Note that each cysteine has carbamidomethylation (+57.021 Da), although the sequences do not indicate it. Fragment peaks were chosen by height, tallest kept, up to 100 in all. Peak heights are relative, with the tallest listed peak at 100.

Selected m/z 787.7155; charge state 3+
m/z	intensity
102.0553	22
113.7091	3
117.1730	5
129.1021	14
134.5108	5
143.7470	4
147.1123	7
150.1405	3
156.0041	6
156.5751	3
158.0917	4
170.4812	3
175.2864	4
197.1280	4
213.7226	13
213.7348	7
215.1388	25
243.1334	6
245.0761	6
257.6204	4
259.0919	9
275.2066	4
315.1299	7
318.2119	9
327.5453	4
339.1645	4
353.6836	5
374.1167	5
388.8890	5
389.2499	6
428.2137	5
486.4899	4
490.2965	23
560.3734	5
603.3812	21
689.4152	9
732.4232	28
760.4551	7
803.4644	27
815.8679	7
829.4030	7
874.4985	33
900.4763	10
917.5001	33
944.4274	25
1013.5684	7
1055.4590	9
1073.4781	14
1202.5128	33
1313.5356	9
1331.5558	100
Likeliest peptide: ELTERAEDEEEINAELTAK[Carbamyl]K 90%
Mods: carbamylation on K19; Elemental formula: C97H161N27O41; Mass error: -4.1 ppm; Explained intensity: 75%; Cleavages seen: 14 of 19; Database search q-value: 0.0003; Source protein: Myosin-4 (Myh4, Q5SX39); Residues: 925-944
Peaks accounted for:
147.1123: y1
318.2119: y2
389.2499: y3
490.2965: y4
603.3812: y5
732.4232: y6
803.4644: y7
917.5001: y8
243.1334: b2
829.4030: b7
944.4274: b8
1073.4781: b9
1202.5128: b10
1331.5558: b11
129.1021: y1-H2O
900.4763: y8-NH3
1013.5684: y9-NH3
1055.4590: b9-H2O
1313.5356: b11-H2O
102.0553: a1
215.1388: a2
245.0761: ED internal
259.0919: EE internal
315.1299: NAE internal
374.1167: EDE internal
428.2137: EINA internal

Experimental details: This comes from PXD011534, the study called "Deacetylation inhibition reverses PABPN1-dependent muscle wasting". Species of origin: Mus musculus. Cleavage enzyme: trypsin. Data were collected on Q Exactive.